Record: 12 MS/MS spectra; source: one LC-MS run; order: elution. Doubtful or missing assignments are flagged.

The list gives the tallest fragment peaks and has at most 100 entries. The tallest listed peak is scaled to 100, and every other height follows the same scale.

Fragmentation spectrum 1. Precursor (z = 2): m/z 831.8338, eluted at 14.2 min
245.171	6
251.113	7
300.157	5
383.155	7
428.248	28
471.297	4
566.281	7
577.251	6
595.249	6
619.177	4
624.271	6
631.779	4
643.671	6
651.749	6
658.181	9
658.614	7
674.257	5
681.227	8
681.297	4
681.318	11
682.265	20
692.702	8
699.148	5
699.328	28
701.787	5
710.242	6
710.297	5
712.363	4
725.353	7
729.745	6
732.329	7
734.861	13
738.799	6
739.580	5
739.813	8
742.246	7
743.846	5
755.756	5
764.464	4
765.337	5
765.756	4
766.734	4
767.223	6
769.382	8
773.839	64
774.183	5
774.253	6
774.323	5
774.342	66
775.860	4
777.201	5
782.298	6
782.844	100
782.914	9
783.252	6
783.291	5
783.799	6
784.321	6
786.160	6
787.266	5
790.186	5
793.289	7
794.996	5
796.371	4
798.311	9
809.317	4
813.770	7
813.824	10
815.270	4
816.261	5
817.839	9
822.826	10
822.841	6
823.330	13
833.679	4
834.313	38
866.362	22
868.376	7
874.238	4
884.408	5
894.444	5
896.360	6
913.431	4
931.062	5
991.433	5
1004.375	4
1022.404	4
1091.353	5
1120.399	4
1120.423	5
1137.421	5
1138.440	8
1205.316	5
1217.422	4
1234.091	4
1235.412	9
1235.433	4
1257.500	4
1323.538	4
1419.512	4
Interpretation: GEIKDSS(ph)PSSS(ph)PSPK, probability 40%; alternatively GEIKDS(ph)SPSSS(ph)PSPK, probability 25%; alternatively GEIKDSS(ph)PSSSPS(ph)PK, probability 15%; alternatively GEIKDS(ph)SPSSSPS(ph)PK, probability 5%
Marked peaks for the first candidate:
300.157,b3
428.248,b4
595.249,y5
682.265,y12 2+
699.328,b7-H3PO4
738.799,y13 2+
782.844,precursor-H3PO4 2+
822.826,precursor-H2O 2+
823.330,precursor-NH3 2+
866.362,y8
1120.399,y10
1217.422,b11-H2O
1235.433,b11
1419.512,b13

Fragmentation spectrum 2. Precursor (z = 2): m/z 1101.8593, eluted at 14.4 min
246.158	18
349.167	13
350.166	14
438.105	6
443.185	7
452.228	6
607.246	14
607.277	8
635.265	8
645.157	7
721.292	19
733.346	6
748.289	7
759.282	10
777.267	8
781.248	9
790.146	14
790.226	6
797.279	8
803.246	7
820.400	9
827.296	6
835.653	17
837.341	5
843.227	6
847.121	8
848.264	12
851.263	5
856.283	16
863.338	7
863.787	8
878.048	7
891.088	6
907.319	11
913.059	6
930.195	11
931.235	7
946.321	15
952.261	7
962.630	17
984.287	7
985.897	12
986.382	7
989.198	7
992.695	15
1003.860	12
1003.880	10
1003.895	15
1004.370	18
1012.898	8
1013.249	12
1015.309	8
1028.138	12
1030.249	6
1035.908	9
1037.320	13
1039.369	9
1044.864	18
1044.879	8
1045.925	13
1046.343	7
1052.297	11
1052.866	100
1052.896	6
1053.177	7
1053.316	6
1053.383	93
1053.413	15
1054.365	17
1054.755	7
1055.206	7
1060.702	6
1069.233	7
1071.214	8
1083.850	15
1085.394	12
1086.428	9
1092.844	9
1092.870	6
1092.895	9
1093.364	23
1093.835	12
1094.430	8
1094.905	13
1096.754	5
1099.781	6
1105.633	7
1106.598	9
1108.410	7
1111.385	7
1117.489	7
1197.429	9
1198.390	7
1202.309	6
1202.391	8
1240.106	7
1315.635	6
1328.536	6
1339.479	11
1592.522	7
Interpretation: (pyro)-QNGSNDS(ph)DRYS(ph)DNEEDSK, probability 50%; alternatively (pyro)-QNGS(ph)NDSDRYS(ph)DNEEDSK, probability 15%; alternatively (pyro)-QNGSNDS(ph)DRY(ph)SDNEEDSK, probability 10%; alternatively (pyro)-QNGS(ph)NDSDRY(ph)SDNEEDSK, probability 10%
Marked peaks for the first candidate:
349.167,y3
607.246,y5
721.292,y6
851.263,y13-H2O 2+
1037.320,b9
1052.866,precursor-H3PO4 2+
1092.844,precursor-H2O 2+

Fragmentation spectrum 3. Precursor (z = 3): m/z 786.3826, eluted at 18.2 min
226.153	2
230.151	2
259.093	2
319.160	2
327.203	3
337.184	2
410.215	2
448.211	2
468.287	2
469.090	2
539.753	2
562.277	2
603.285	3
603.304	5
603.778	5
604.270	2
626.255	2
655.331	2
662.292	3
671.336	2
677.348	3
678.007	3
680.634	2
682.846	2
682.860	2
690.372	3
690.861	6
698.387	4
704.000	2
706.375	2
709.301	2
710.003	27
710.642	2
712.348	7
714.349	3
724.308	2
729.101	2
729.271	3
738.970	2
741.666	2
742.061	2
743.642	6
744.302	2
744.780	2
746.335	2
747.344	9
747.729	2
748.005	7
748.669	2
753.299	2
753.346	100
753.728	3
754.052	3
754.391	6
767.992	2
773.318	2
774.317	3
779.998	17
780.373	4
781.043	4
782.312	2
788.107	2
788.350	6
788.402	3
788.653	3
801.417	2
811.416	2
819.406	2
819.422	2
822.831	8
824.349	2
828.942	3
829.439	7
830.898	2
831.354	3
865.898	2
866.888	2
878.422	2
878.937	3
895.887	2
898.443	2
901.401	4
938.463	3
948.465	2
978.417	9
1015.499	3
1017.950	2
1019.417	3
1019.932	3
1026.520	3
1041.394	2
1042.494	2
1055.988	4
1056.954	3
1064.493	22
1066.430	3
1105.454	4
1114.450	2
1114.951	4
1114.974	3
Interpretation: TKPTQAAGPSSPQKPPT(ph)PEETK, probability 90%
Marked peaks:
230.151,b2
327.203,b3
603.304,y5
690.372,b14 2+
698.387,b7
710.003,y20 3+
753.346,y13 2+
753.728,precursor-H3PO4 3+
780.373,precursor-H2O 3+
828.942,b17-H3PO4 2+
865.898,y16 2+
978.417,y8
1015.499,y20-H3PO4 2+
1026.520,b11
1055.988,y20-NH3 2+
1064.493,y20 2+

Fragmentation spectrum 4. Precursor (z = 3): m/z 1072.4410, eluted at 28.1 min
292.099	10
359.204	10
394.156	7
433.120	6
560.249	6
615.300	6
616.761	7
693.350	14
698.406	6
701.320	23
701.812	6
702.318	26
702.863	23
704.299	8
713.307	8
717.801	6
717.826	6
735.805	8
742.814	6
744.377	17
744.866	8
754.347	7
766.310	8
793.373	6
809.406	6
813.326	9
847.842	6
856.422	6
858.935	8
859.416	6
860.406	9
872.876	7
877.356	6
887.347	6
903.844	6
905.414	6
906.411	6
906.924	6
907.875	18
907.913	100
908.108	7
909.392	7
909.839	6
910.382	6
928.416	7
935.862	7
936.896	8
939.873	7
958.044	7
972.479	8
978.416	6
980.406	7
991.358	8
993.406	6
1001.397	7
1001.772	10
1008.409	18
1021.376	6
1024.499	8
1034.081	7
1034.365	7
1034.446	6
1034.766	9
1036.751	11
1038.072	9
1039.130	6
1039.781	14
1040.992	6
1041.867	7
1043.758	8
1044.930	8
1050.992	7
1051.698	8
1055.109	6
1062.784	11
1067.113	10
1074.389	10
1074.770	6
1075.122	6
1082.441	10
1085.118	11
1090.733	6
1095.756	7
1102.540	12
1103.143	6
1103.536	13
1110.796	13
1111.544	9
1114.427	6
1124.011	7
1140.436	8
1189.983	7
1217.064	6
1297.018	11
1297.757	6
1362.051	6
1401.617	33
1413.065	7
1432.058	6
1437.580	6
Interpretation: S(ph)KSDNSSHPQKDEGDNPETIMSSGNVNSSS, probability 25%; alternatively SKSDNSSHPQKDEGDNPETIMS(ph)SGNVNSSS, probability 10%; alternatively SKSDNSSHPQKDEGDNPETIMSS(ph)GNVNSSS, probability 5%; alternatively SKSDNSS(ph)HPQKDEGDNPETIMSSGNVNSSS, probability 5%
Marked peaks for the first candidate:
394.156,y4
903.844,b16 2+
1034.446,y20 2+
1039.781,precursor-H3PO4 3+
1362.051,b25 2+

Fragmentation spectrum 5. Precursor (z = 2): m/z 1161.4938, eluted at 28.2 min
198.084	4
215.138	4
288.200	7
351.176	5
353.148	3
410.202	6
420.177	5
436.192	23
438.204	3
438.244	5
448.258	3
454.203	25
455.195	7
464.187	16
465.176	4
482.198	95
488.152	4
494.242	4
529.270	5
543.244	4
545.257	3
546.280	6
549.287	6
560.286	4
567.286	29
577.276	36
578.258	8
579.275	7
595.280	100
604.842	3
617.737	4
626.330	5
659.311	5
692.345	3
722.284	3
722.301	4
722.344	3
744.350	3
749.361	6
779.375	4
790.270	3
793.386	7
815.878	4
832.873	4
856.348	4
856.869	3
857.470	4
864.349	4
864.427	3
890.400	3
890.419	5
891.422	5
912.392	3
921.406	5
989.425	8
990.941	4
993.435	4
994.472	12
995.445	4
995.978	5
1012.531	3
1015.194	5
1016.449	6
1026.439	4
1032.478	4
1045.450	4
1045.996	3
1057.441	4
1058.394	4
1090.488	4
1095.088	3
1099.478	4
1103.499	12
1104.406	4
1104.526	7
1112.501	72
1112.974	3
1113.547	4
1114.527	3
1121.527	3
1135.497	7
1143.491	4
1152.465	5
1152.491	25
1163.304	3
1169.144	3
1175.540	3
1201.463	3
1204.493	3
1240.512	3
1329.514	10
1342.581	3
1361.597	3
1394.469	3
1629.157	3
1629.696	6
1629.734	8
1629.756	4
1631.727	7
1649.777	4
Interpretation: ESQHIPTAEGASGS(ph)NTEEEIR, probability 75%; alternatively ESQHIPTAEGAS(ph)GSNTEEEIR, probability 15%; alternatively ESQHIPTAEGASGSNT(ph)EEEIR, probability 5%
Marked peaks for the first candidate:
288.200,y2
454.203,a4
464.187,b4-H2O
465.176,b4-NH3
482.198,b4
529.270,y4-NH3
546.280,y4
567.286,a5
577.276,b5-H2O
578.258,b5-NH3
595.280,b5
692.345,b6
793.386,b7
864.349,y16 2+
864.427,b8
890.419,y7
891.422,y7 isotope
912.392,y17-NH3 2+
989.425,y18 2+
1016.449,y9-H3PO4
1032.478,b10-H2O
1103.499,b11-H2O
1112.501,precursor-H3PO4 2+
1121.527,b11
1152.491,precursor-H2O 2+
1201.463,y10
1329.514,y12
1629.734,y16-H3PO4

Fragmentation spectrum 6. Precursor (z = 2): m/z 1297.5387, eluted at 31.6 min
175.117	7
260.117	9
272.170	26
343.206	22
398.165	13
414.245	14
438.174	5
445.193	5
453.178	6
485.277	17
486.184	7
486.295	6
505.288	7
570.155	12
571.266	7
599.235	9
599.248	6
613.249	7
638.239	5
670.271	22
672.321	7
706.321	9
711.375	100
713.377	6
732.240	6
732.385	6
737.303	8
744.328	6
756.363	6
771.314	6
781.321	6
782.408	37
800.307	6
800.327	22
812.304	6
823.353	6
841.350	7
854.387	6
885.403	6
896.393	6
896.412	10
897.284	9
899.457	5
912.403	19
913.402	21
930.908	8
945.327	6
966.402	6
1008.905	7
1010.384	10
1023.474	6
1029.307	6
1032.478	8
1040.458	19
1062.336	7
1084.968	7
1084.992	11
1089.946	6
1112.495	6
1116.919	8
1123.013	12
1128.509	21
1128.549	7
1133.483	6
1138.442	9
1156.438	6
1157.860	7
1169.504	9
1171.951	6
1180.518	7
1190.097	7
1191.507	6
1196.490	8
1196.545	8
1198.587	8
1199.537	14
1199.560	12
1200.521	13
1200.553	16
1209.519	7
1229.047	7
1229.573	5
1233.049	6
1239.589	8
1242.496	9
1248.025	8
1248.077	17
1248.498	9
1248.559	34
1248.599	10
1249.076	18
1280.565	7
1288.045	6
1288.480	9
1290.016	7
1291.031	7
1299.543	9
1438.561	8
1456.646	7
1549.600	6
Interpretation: GEAAS(ph)GSGAELQEQAGC(cam)EAPEAAAPR, probability 60%; alternatively GEAASGS(ph)GAELQEQAGC(cam)EAPEAAAPR, probability 40%
Marked peaks for the first candidate:
175.117,y1
272.170,y2
343.206,y3
398.165,b5-H3PO4
414.245,y4
485.277,y5
599.248,b8-H3PO4
670.271,b9-H3PO4
711.375,y7
782.408,y8
897.284,b10
912.403,b11-H3PO4
913.402,b11-H3PO4 isotope
1010.384,b11
1040.458,b12-H3PO4
1128.509,y11
1133.483,y22 2+
1138.442,b12
1169.504,b13-H3PO4
1199.537,y12
1248.559,precursor-H3PO4 2+
1456.646,y14

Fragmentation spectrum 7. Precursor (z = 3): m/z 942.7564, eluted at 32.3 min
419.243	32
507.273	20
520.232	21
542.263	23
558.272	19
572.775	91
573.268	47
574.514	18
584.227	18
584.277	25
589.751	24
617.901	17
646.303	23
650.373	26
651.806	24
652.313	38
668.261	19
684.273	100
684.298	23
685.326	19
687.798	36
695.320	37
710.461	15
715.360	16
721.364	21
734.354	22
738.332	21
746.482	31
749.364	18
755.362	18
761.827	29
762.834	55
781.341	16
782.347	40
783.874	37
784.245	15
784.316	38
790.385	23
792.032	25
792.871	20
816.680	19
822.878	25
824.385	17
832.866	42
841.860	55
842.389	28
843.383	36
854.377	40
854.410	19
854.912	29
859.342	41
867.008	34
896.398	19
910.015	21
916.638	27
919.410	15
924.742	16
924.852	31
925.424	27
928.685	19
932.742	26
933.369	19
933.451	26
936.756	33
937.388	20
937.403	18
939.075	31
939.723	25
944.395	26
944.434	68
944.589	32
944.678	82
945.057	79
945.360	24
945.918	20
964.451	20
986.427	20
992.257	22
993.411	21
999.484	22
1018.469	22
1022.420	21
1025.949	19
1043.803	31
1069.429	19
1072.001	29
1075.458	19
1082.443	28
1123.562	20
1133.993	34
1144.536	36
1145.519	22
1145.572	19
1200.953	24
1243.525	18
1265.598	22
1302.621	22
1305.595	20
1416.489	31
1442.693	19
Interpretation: RSSTAT(ph)PGVTSGPSASGTPPSEGGGGSFPR, probability 30%; alternatively RSS(ph)TATPGVTSGPSASGTPPSEGGGGSFPR, probability 25%; alternatively RS(ph)STATPGVTSGPSASGTPPSEGGGGSFPR, probability 25%; alternatively RSST(ph)ATPGVTSGPSASGTPPSEGGGGSFPR, probability 10%
Marked peaks for the first candidate:
419.243,y3
572.775,y12 2+
651.806,y14 2+
652.313,y14 2+ isotope
684.273,b6
695.320,y15 2+
734.354,y8
762.834,b16 2+
782.347,b17-H2O 2+
792.871,b18-H3PO4 2+
822.878,y18 2+
832.866,b18-H2O 2+
841.860,b18 2+
842.389,y19-H2O 2+
919.410,b9-H2O
933.451,b21-H3PO4 2+
936.756,precursor-H2O 3+
937.403,b9
1072.001,y24 2+
1075.458,b23 2+
1144.536,y12
1302.621,y14
1442.693,y16-H2O

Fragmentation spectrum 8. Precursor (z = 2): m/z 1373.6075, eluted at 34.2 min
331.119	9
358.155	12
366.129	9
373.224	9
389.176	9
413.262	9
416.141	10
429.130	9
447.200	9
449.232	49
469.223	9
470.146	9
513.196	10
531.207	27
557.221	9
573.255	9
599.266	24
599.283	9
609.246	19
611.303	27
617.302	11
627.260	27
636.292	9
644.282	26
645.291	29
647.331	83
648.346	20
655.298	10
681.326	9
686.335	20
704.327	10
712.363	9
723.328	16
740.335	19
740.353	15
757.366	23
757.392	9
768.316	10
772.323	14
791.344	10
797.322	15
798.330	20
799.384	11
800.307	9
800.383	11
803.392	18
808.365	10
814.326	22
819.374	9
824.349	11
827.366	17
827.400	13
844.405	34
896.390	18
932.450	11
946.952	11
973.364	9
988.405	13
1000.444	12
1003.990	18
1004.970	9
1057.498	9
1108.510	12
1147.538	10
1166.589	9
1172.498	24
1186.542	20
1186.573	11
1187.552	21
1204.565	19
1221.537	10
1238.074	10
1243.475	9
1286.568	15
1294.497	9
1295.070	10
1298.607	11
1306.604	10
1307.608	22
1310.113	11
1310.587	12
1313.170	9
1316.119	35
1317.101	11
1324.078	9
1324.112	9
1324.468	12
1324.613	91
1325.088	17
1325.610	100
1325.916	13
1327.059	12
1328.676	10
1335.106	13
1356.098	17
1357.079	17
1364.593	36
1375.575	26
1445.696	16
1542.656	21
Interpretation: ASEENLLSSSSVPSADRDSS(ph)PTTNSK, probability 75%; alternatively ASEENLLSSSSVPSADRDS(ph)SPTTNSK, probability 10%
Marked peaks for the first candidate:
449.232,y4
513.196,b5-H2O
531.207,b5
627.260,b6-NH3
644.282,b6
647.331,y6
740.353,b7-NH3
757.366,b7
797.322,y7-NH3
803.392,y8-H3PO4
814.326,y7
827.366,b8-NH3
844.405,b8
1000.444,b10-H2O
1108.510,y21 2+
1172.498,y10
1186.573,b12-H2O
1187.552,b12-NH3
1204.565,b12
1221.537,y23-NH3 2+
1324.613,precursor-H3PO4 2+
1364.593,precursor-H2O 2+
1542.656,y14

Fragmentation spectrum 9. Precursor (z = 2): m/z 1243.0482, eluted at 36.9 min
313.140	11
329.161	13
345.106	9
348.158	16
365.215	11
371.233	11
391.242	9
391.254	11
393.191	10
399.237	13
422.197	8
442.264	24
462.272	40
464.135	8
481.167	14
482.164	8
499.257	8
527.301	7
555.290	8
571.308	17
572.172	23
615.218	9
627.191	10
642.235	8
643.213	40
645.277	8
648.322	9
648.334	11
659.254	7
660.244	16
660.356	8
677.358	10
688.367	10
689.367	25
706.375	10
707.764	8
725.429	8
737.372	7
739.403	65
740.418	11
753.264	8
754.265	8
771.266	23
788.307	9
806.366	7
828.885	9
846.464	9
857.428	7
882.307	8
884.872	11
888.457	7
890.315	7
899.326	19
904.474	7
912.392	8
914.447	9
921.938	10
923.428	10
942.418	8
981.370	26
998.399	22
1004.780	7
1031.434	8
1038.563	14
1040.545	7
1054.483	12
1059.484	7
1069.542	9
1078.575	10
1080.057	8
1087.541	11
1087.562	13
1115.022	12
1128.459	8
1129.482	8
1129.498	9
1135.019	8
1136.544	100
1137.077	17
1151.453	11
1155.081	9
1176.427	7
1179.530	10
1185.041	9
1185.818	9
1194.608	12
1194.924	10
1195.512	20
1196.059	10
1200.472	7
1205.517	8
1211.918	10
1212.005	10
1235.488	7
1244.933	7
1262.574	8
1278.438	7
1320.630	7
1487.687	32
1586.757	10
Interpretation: (pyro)-QENC(cam)GAQQVPAGPGTST(ph)PPSSPVR, probability 45%; alternatively (pyro)-QENC(cam)GAQQVPAGPGTS(ph)TPPSSPVR, probability 30%; alternatively (pyro)-QENC(cam)GAQQVPAGPGT(ph)STPPSSPVR, probability 15%
Marked peaks for the first candidate:
371.233,y3
527.301,y5-H2O
572.172,b5
615.218,a6
643.213,b6
739.403,y7
753.264,b7-H2O
771.266,b7
882.307,b8-NH3
899.326,b8
921.938,y18 2+
981.370,b9-NH3
998.399,b9
1205.517,b12-H2O
1262.574,y12
1487.687,y15
1586.757,y16

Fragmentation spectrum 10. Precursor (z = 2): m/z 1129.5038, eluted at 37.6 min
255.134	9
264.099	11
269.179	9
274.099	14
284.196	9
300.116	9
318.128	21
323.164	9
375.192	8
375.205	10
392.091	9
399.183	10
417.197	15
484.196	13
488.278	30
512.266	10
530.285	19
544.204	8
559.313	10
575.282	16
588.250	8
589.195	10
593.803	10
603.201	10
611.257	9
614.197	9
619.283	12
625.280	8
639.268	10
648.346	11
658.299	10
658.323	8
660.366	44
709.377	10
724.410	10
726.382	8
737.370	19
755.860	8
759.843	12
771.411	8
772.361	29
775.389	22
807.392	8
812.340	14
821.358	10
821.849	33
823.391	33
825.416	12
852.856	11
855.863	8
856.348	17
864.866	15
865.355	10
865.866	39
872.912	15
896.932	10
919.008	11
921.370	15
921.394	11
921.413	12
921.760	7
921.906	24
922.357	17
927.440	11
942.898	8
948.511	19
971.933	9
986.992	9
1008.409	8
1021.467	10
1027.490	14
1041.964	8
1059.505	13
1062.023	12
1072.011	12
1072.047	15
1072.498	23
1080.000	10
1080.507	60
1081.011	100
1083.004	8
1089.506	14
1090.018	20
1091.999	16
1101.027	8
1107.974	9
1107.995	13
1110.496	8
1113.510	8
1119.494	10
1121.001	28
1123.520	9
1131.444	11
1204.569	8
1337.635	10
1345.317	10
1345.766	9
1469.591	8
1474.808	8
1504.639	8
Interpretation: DTTVISHS(ph)PNTSYDTALEAR, probability 99%
Marked peaks:
300.116,b3-H2O
318.128,b3
375.205,y3
399.183,b4-H2O
417.197,b4
488.278,y4
512.266,b5-H2O
530.285,b5
559.313,y5
660.366,y6
772.361,y14-H3PO4 2+
775.389,y7
812.340,y14-H2O 2+
821.358,y14 2+
823.391,b8-H3PO4
855.863,y15-H2O 2+
856.348,y15-NH3 2+
864.866,y15 2+
921.370,b8
921.413,y16 2+
1021.467,y18 2+
1080.507,precursor-H3PO4 2+
1081.011,precursor-H3PO4 2+ isotope
1121.001,precursor-NH3 2+
1337.635,y12
1504.639,y13

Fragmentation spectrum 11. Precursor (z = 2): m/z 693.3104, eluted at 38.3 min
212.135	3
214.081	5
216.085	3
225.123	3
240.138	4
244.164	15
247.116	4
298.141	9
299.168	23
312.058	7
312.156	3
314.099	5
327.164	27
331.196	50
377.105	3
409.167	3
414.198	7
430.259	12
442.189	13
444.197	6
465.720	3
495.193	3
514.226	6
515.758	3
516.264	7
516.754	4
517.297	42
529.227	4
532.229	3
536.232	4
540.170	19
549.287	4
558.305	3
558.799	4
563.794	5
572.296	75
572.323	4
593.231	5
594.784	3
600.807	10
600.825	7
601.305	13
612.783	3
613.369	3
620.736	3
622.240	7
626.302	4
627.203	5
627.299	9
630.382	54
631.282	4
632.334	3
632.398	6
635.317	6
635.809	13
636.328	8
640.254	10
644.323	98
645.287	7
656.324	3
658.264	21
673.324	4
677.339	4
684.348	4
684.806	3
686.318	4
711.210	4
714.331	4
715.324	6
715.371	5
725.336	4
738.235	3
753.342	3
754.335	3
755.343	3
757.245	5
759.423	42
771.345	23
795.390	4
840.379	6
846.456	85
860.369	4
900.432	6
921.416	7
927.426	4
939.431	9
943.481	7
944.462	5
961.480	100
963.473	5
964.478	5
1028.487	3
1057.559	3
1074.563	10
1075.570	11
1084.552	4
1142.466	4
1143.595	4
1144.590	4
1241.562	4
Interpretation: SGS(ph)LDSELSVSPK, probability 99%
Marked peaks:
214.081,b3-H3PO4
244.164,y2
312.058,b3
327.164,b4-H3PO4
331.196,y3
430.259,y4
442.189,b5-H3PO4
517.297,y5
529.227,b6-H3PO4
540.170,b5
572.296,y11-H3PO4 2+
600.807,y12-H3PO4 2+
601.305,y12-H3PO4 2+ isotope
627.203,b6
630.382,y6
644.323,precursor-H3PO4 2+
658.264,b7-H3PO4
684.806,precursor-NH3 2+
738.235,b7-H2O
759.423,y7
771.345,b8-H3PO4
846.456,y8
943.481,y9-H2O
944.462,y9-NH3
961.480,y9
1074.563,y10
1075.570,y10 isotope
1142.466,b11
1143.595,y11-H3PO4
1144.590,y11-H3PO4 isotope
1241.562,y11

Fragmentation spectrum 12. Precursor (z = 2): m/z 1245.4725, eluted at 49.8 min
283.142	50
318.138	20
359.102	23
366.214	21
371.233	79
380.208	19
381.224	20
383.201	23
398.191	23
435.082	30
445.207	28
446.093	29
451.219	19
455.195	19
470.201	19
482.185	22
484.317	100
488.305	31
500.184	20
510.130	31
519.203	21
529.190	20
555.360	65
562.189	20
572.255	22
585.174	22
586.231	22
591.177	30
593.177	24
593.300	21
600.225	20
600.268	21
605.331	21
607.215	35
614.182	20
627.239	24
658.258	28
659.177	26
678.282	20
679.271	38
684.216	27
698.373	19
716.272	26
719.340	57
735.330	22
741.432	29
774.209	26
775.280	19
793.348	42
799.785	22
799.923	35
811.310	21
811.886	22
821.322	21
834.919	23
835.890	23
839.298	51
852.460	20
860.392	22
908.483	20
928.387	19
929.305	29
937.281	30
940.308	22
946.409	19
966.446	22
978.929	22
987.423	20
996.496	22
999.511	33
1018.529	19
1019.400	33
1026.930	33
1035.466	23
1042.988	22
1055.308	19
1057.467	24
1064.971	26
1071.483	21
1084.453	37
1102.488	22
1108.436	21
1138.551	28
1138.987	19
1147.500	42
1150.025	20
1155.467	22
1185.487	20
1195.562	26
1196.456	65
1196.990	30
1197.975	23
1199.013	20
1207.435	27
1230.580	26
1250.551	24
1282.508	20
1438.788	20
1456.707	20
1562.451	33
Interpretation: T(ph)FSEC(cam)S(ph)YPETEEEGEALPVR, probability 30%; alternatively T(ph)FSEC(cam)SYPET(ph)EEEGEALPVR, probability 30%; alternatively TFS(ph)EC(cam)SYPET(ph)EEEGEALPVR, probability 10%; alternatively TFS(ph)EC(cam)S(ph)YPETEEEGEALPVR, probability 10%
Marked peaks for the first candidate:
371.233,y3
484.317,y4
555.360,y5
607.215,b5-H3PO4
719.340,y13-H2O 2+
741.432,y7
774.209,b6-H3PO4
852.460,y8-H2O
937.281,b7-H3PO4
999.511,y9

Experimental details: The sample is from Homo sapiens. The peptides come from proteins digested with trypsin. Which instrument? autoflex.